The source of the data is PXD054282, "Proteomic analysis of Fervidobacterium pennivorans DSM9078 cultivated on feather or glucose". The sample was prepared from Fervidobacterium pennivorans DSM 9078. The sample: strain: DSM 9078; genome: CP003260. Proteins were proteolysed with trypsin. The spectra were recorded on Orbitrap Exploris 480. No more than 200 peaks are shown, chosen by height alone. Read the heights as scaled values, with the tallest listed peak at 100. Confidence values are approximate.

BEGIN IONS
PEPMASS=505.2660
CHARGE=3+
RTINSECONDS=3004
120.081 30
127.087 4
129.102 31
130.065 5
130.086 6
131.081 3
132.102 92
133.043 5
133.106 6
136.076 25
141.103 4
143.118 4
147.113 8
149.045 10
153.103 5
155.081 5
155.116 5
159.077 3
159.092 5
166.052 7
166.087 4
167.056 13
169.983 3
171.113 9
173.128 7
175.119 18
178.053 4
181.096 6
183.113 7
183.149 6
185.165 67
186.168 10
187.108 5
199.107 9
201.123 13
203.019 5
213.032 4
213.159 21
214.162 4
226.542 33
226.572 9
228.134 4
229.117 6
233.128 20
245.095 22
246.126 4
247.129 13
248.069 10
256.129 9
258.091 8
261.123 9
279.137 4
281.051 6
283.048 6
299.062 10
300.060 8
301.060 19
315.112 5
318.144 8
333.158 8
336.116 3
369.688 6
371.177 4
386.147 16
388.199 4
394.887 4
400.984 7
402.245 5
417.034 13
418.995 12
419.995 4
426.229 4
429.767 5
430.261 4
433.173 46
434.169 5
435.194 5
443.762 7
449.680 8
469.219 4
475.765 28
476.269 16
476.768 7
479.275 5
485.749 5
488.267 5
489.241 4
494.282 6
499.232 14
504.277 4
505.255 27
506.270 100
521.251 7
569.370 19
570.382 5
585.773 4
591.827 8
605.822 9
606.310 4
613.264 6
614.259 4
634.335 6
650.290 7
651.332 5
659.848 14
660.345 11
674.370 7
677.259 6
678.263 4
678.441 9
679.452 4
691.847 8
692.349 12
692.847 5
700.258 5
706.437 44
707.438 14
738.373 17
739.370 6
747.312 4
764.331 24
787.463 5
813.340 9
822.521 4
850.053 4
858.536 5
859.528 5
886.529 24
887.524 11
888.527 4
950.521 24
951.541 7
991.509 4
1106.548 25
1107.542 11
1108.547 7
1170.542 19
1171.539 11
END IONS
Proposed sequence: VISIRHPM[Oxidation]PYGDL
P(correct): 98%
Other possibilities: none in contention
Mods: oxidation on M8
Theoretical neutral mass: 1512.7759 Da
Precursor error: +0.2 ppm
Intensity explained: 36%
Bond coverage: 8 of 12
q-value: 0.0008
Protein match: GTPase (Ferpe_0985, H9UC52)
Protein positions: 154-166
Order not fixed by the main ion series: V1-I2, S3-R5, P9-Y10
Explained peaks:
* 132.102 = y1
* 133.106 = y1 iso1
* 136.076 = Y immonium
* 185.165 = a2
* 186.168 = a2 iso1
* 213.159 = b2
* 214.162 = b2 iso1
* 229.117 = y2-H2O
* 247.129 = y2
* 318.144 = internal PYG
* 336.116 = internal YGD
* 402.245 = b7 2+
* 433.173 = internal PYGD
* 475.765 = b8 2+
* 476.269 = b8 2+ iso1
* 476.768 = b8 2+ iso2
* 494.282 = internal SIRH
* 569.370 = b5
* 605.822 = b10 2+
* 634.335 = b11 2+
* 677.259 = internal PM[Oxidation]PYGD
* 678.263 = internal PM[Oxidation]PYGD iso1
* 678.441 = a6
* 691.847 = b12 2+
* 692.349 = b12 2+ iso1
* 692.847 = b12 2+ iso2
* 706.437 = b6
* 707.438 = b6 iso1
* 886.529 = b8-CH4SO
* 887.524 = b8-CH4SO iso1
* 888.527 = b8-CH4SO iso2
* 950.521 = b8